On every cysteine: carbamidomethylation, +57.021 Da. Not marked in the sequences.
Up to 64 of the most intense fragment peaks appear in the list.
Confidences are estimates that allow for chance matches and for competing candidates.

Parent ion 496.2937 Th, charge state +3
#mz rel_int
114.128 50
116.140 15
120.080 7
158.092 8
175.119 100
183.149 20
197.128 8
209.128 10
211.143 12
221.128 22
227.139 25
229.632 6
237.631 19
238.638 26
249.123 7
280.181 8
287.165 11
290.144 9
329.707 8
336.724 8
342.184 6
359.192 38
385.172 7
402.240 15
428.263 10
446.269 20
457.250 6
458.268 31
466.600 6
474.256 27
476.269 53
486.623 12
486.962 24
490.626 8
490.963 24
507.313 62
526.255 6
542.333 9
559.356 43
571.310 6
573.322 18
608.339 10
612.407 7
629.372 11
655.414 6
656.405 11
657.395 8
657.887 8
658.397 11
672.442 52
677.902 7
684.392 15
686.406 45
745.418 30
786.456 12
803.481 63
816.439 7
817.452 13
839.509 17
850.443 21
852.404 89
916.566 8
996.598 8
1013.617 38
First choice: [Dimethyl]-SK[Dimethyl]SDPIMLLK[Dimethyl]DR
Assignment confidence: 90%
Elemental formula: C66H119N17O19S; Precursor error: +0.3 ppm; Share of listed intensity explained: 52%; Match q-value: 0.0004; Protein's organism: Mus musculus; Order taken from the database: S3-D4
Peak assignments:
mz,ion
158.092,y1-NH3
175.119,y1
183.149,internal-PI-CO
211.143,internal-PI
237.631,b4^2
280.181,y4^2
290.144,y2
336.724,y5^2
342.184,internal-PIM
359.192,internal-K[Dimethyl]SD
402.240,y6^2
428.263,y3-H2O
446.269,y3
474.256,b4
507.313,y8^2
542.333,y4-NH3
559.356,y4
571.310,b5
608.339,y10^2
655.414,y5-NH3
672.442,y5
684.392,b6
686.406,y11^2
786.456,y6-NH3
803.481,y6
916.566,y7
996.598,y8-NH3
1013.617,y8

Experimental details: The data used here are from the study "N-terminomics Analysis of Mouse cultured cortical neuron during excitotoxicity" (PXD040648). Organism(s): Mus musculus. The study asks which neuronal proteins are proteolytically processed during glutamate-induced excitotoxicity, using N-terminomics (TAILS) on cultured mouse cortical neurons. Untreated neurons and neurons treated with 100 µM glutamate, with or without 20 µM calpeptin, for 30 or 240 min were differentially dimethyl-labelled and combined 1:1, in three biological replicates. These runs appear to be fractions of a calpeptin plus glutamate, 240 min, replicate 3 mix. Experimental condition: strain: C57BL/6; material: primary cortical neurons (embryonic, 7 days in vitro); medium: neurobasal medium with B27; extract: N-terminal peptide enrichment (TAILS); fraction: fraction 2. For digestion, trypsin was used. Tandem mass spectra were obtained on LTQ Orbitrap by means of HCD fragmentation.